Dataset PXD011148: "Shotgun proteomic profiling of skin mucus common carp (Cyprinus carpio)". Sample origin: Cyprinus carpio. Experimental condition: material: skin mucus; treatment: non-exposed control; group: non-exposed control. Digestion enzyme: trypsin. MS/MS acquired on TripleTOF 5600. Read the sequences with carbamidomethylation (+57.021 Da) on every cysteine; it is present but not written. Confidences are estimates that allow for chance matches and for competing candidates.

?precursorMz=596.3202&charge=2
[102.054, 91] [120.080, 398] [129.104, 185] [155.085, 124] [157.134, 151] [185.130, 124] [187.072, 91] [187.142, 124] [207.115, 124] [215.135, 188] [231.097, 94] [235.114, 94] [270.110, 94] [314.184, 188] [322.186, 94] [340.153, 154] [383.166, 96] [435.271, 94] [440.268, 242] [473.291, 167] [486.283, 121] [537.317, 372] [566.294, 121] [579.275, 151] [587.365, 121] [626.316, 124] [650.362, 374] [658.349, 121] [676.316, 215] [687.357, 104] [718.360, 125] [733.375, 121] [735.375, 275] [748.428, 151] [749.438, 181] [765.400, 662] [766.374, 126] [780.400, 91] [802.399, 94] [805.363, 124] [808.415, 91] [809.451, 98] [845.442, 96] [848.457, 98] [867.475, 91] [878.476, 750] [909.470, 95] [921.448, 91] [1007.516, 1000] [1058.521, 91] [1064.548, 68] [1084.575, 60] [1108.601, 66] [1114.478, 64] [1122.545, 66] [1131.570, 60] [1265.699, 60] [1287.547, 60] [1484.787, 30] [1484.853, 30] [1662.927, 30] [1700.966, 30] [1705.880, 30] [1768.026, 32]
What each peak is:
322.186	y2
435.271	y3
650.362	y5
765.400	y6
878.476	y7
1007.516	y8
185.130	b2
157.134	a2
102.054	imm. E
120.080	imm. F
Likeliest peptide: ALELDTNLFR
P(correct): 99%
Modified residues: none; Elemental formula: C53H86N14O17; Theoretical neutral mass: 1190.6295 Da; Backbone bonds with an ion: 6 of 9; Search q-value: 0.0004; Measured neutral mass: 1190.626 Da